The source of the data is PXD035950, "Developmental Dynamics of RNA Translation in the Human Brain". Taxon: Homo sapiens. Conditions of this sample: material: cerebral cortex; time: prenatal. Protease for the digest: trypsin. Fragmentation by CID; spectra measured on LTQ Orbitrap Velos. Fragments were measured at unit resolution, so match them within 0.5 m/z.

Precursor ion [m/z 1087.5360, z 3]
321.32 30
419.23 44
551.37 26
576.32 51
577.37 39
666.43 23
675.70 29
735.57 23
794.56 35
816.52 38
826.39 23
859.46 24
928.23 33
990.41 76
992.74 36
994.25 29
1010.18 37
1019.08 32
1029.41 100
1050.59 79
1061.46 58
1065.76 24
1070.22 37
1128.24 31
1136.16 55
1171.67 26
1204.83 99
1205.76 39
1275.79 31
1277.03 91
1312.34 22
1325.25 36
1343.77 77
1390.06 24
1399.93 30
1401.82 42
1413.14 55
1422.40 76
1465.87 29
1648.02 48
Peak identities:
m/z 551.37: b5
m/z 576.32: y6
m/z 675.70: y7
m/z 826.39: b8
m/z 990.41: y10
m/z 1029.41: b20^2+
m/z 1065.76: b11-H2O
m/z 1136.16: b22^2+
m/z 1171.67: b23^2+
m/z 1204.83: y12
m/z 1205.76: y12 iso1
m/z 1275.79: y13
m/z 1312.34: y26^2+
m/z 1422.40: b28^2+
m/z 1465.87: b29^2+
Suggested sequence: HLSNVSSTGSIDM(ox)VDSPQ(deam)LATLADEVSASLAK [0.45] / HLSN(deam)VSSTGSIDM(ox)VDSPQLATLADEVSASLAK [0.20]
Positional isomers that this scan does not fully resolve.
Measured neutral mass: 3259.586 Da